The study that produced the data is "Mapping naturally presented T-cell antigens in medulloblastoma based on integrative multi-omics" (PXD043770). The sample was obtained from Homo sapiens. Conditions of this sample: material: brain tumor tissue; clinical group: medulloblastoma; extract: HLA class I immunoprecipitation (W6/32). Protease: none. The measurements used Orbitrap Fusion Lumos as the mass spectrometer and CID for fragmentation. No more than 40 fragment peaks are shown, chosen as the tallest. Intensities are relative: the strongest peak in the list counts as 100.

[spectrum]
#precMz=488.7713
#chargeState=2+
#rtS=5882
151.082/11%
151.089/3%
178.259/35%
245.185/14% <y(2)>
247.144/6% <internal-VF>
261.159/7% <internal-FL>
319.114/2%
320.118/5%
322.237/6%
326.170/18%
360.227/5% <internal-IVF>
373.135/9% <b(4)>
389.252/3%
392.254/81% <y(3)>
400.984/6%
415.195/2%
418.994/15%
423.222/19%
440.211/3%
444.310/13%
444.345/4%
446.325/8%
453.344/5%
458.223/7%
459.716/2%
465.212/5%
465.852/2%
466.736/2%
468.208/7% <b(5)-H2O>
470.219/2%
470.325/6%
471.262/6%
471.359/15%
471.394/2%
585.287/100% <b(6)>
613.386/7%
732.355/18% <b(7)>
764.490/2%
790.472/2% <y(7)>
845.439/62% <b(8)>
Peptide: DAADIVFLI
ID confidence: 99%
Mods: none; Molecular formula: C46H73N9O14; Error: +0.4 ppm; Intensity explained: 59%; Protein: Collagen alpha-3(VI) chain (COL6A3, P12111); Observed mass: 975.528 Da; Residues the ladder does not order: D1-A2, A3-D4, I5-V6